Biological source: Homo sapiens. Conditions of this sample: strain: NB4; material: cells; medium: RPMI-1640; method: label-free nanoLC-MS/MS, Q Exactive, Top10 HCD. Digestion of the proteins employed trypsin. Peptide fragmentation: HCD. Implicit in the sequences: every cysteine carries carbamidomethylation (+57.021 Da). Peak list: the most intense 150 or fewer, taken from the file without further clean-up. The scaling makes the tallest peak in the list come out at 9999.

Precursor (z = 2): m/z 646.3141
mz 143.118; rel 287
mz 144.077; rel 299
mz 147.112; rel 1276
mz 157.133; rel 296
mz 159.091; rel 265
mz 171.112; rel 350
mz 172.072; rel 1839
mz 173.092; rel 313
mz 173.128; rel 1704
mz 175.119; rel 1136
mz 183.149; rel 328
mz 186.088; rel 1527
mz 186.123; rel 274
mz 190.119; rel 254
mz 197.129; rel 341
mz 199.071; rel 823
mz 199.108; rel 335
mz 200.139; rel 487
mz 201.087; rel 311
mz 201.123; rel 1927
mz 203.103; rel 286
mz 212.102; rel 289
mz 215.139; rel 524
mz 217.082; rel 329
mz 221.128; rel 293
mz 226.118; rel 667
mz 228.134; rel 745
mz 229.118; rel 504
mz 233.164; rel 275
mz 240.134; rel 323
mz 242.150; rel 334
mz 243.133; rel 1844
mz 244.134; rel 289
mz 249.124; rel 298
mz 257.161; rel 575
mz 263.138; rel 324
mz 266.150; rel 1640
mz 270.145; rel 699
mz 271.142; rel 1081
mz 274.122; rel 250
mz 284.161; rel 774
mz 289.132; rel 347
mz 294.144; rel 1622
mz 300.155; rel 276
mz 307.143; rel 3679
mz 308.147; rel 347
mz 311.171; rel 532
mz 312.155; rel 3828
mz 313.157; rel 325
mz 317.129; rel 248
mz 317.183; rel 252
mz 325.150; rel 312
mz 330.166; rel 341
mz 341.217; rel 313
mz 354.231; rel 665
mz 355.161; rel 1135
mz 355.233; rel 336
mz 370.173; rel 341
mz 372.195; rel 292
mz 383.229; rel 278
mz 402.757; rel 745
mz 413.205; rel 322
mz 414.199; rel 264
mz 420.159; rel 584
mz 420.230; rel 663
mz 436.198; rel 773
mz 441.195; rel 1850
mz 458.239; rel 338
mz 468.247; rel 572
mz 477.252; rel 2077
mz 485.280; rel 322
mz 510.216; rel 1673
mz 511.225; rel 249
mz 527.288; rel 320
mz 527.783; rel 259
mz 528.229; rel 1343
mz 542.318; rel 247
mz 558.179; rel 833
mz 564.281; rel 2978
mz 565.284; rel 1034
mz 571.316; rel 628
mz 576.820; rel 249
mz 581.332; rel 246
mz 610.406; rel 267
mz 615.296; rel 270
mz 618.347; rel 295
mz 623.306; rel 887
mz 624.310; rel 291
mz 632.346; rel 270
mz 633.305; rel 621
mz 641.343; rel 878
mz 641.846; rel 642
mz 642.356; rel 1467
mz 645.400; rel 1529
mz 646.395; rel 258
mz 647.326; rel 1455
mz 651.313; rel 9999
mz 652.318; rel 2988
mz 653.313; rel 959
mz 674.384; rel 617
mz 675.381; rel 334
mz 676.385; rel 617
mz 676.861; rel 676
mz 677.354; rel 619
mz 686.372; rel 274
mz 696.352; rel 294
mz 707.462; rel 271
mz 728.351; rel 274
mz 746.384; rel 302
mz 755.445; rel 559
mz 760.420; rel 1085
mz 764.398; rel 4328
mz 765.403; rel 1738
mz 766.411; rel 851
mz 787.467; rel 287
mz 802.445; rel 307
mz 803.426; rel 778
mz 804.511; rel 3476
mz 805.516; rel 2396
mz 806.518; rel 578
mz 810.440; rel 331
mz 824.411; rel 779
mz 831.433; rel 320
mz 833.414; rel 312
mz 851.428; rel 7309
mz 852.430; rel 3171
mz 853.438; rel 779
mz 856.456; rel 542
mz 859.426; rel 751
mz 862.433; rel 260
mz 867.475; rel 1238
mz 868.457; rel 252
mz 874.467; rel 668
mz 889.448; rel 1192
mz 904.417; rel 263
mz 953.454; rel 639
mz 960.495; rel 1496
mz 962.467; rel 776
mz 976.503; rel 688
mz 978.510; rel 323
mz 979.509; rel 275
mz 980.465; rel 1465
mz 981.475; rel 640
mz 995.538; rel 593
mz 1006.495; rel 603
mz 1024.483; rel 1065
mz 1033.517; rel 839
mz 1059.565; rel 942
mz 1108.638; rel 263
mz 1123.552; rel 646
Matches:
- [-17.0265]-QSLESLSSGLCK (0.99)
Formula: C53H90N14O21S | Theoretical neutral mass: 1290.6126 Da | Mass error: +0.8 ppm | Cleavages seen: 10 of 11 | Protein's organism: Homo sapiens | Measured neutral mass: 1290.614 Da | Order taken from the database: Q1-S2
Annotated peaks: 143.12 is internal GL-CO; 147.11 is y1; 171.11 is internal GL; 173.13 is internal SL-CO; 199.07 is b2; 201.12 is internal SL; 215.14 is internal LE-CO; 217.08 is internal ES; 243.13 is internal LE; 244.13 is internal LE 13C; 274.12 is internal LC; 284.16 is a3; 289.13 is y2-H2O; 294.14 is b3-H2O; 307.14 is y2; 308.15 is y2 13C; 312.16 is b3; 313.16 is b3 13C; 330.17 is internal SLE; 413.21 is a4; 420.23 is y3; 441.20 is b4; 477.25 is y4; 510.22 is b5-H2O; 511.23 is b5-H2O 13C; 528.23 is b5; 564.28 is y5; 565.28 is y5 13C; 623.31 is b6-H2O; 624.31 is b6-H2O 13C; 633.31 is y6-H2O; 651.31 is y6; 652.32 is y6 13C; 728.35 is b7; 746.38 is y7-H2O; 764.40 is y7; 765.40 is y7 13C; 766.41 is y7 13C2; 833.41 is y8-H2O; 851.43 is y8; 852.43 is y8 13C; 853.44 is y8 13C2; 962.47 is y9-H2O; 980.47 is y9; 981.48 is y9 13C